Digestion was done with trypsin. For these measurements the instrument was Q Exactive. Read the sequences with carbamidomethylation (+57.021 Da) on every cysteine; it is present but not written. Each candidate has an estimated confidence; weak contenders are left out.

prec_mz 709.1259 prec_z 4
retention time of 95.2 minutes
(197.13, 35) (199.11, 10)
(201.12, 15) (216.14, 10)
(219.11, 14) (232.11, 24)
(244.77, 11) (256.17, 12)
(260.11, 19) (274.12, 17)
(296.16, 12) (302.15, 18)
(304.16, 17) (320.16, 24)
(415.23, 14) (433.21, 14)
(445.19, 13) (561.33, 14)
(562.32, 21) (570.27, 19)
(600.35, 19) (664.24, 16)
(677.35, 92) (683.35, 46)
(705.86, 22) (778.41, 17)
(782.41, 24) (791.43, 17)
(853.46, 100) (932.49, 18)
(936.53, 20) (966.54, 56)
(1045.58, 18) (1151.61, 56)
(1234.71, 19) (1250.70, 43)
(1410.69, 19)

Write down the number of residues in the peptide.
25 residues.

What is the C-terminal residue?
Arginine (R).

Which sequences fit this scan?
AFTLYSLMQAALLCVNAIAVLHEER, almost certain

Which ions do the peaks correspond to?
internal SL at 201.12, b2 at 219.11, internal MQ-CO at 232.11, internal AAL at 256.17, internal MQ at 260.11, internal LC at 274.12, b3-H2O at 302.15, y2 at 304.16, b3 at 320.16, b4-H2O at 415.23, y3 at 433.21, y4 at 570.27, b6 at 683.35, y12^2+ at 705.86, b7-H2O at 778.41, y6 at 782.41, y7 at 853.46, y8 at 966.54, y10 at 1151.61, y11 at 1250.70, y12 at 1410.69

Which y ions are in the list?
y2, y3, y4, y6, y7, y8, y10, y11 and y12.

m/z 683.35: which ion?
The annotation at m/z 683.35 is b6, which stands for the first 6 residues (AFTLYS), charge 1+.